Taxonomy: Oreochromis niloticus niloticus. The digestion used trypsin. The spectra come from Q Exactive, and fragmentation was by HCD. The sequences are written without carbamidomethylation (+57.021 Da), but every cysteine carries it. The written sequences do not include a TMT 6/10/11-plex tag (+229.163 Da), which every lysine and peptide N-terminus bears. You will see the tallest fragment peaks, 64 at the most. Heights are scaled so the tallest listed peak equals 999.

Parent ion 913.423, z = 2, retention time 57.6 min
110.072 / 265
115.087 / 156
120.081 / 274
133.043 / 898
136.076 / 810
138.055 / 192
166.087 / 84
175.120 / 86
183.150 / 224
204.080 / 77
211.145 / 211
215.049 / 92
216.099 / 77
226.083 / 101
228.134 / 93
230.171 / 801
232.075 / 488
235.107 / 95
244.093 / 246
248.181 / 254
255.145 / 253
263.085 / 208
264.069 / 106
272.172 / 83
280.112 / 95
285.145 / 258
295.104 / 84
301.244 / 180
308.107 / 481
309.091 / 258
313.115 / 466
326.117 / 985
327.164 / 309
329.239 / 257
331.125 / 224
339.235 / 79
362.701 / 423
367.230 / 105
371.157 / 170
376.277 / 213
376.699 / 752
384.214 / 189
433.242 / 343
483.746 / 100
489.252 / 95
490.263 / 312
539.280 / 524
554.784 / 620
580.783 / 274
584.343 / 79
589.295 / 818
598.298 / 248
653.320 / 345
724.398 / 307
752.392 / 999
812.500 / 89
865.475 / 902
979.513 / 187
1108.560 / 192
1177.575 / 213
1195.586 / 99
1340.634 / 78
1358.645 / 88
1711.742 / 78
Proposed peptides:
- HGDNVINESYAACF - 99%
Modified residues: only the fixed ones
Intensity explained: 67%
Bonds covered: 11 of 13
Precursor neutral mass: 1824.831 Da
Order not fixed by the main ion series: G2-D3
Identified fragments: 110.072 Imm-H | 120.081 Imm-F | 133.043 Imm-C(cam) | 136.076 Imm-Y | 166.087 y(1) | 204.080 internal-AC-CO | 216.099 internal-NE-CO | 226.083 internal-NE-H2O | 228.134 internal-IN | 230.171 intact tag | 232.075 internal-AC | 235.107 internal-YA | 244.093 internal-NE | 308.107 y(2)-H2O | 313.115 internal-NES-H2O | 326.117 y(2) | 331.125 internal-NES | 339.235 a(1) | 367.230 b(1) | 490.263 b(7) 2+ | 539.280 b(3) | 554.784 b(8) 2+ | 589.295 b(9)-H2O 2+ | 598.298 b(9) 2+ | 653.320 b(4) | 724.398 a(5) | 752.392 b(5) | 865.475 b(6) | 979.513 b(7) | 1108.560 b(8) | 1177.575 b(9)-H2O | 1195.586 b(9) | 1340.634 b(10)-H2O | 1358.645 b(10)